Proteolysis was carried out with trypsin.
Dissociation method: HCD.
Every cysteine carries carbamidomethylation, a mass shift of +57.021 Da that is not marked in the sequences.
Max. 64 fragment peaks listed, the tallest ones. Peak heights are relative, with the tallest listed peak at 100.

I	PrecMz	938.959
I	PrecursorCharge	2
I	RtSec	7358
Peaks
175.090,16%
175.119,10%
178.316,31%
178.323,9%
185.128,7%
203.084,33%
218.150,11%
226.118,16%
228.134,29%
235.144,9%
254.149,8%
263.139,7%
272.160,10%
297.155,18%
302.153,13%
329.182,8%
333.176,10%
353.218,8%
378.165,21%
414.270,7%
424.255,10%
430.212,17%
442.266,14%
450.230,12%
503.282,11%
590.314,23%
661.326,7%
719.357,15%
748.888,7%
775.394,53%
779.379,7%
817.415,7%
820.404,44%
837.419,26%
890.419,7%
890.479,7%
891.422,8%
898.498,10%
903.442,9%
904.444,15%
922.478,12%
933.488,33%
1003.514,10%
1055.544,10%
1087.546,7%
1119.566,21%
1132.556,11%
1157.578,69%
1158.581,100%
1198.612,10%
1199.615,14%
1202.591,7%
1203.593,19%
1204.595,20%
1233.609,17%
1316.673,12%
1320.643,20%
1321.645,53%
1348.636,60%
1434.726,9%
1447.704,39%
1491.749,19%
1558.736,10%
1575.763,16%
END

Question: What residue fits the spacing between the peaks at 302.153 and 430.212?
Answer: The observed gap, 128.059, agrees with the residue mass of glutamine (Q), 128.059.

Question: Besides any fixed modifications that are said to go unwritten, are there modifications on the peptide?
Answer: No modification to report.

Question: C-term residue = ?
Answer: K, lysine.

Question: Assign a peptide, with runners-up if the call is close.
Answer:
1) AMVQVDNWLTESGLDAK: 99%

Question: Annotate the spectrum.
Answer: 175.09 a2 | 203.08 b2 | 218.15 y2 | 228.13 internal-VQ | 302.15 b3 | 333.18 y3 | 430.21 b4 | 503.28 y5 | 590.31 y6 | 719.36 y7 | 779.38 y14-18(2+) | 820.40 y8 | 903.44 y16(2+) | 933.49 y9 | 1119.57 y10 | 1233.61 y11 | 1348.64 y12 | 1447.70 y13 | 1558.74 y14-17 | 1575.76 y14

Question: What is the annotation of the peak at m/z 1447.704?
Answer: The peak at m/z 1447.704 is assigned to y13, which represents the last 13 residues (VDNWLTESGLDAK), charge 1+.